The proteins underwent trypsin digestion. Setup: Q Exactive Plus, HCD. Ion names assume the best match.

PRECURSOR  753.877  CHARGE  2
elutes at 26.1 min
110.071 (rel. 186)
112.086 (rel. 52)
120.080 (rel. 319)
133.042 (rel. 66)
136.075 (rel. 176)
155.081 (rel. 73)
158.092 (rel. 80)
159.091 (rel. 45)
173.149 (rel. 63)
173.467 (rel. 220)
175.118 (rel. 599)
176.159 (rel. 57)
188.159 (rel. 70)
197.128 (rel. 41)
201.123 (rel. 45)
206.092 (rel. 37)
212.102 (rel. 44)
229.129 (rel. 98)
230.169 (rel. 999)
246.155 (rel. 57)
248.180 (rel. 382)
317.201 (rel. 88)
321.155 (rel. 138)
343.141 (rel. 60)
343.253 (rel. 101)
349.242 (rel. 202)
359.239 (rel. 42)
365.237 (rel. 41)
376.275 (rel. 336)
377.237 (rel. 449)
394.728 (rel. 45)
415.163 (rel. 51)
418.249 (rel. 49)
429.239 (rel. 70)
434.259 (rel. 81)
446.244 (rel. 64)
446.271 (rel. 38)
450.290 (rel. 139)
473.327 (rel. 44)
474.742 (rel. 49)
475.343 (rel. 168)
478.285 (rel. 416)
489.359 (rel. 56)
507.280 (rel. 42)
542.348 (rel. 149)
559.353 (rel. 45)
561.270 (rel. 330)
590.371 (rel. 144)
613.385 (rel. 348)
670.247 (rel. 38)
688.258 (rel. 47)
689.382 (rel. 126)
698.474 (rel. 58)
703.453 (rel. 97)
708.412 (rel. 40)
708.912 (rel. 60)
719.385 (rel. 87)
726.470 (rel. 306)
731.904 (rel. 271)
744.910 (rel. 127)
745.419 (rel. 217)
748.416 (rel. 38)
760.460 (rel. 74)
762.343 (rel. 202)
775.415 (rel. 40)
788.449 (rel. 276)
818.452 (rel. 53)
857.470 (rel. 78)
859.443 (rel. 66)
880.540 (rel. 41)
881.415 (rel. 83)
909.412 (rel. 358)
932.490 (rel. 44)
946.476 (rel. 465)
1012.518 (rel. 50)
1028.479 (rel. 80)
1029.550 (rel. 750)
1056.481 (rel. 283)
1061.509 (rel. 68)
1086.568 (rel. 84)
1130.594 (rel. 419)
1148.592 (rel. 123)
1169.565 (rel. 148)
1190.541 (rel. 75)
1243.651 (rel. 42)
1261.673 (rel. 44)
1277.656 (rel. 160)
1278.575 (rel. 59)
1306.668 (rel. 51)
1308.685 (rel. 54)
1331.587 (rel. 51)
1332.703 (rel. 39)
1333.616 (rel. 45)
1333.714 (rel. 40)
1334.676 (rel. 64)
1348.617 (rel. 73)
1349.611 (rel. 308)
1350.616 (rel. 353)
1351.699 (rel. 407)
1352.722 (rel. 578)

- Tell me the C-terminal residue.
  Arginine (R).

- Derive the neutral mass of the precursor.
  The neutral mass is 1505.739 Da, from (m/z − 1.00728) × 2.

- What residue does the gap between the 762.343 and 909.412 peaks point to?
  The gap comes to 147.069. The residue that fits is phenylalanine (F), residue mass 147.068.

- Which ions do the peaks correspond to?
  112.086 R-NH3 immonium; 120.080 F immonium; 136.075 Y immonium; 158.092 y1-NH3; 175.118 y1; 230.169 intact tag; 317.201 b1; 321.155 y2-NH3; 418.249 a2; 446.244 b2; 561.270 b3; 762.343 b6; 859.443 y7; 881.415 a7; 909.412 b7; 946.476 y8; 1028.479 a8; 1056.481 b8; 1061.509 y9; 1169.565 b9; 1190.541 y10

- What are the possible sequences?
  [TMT6plex]-SEDSGGFFLYR
ID confidence: 90%
Close rivals: n/a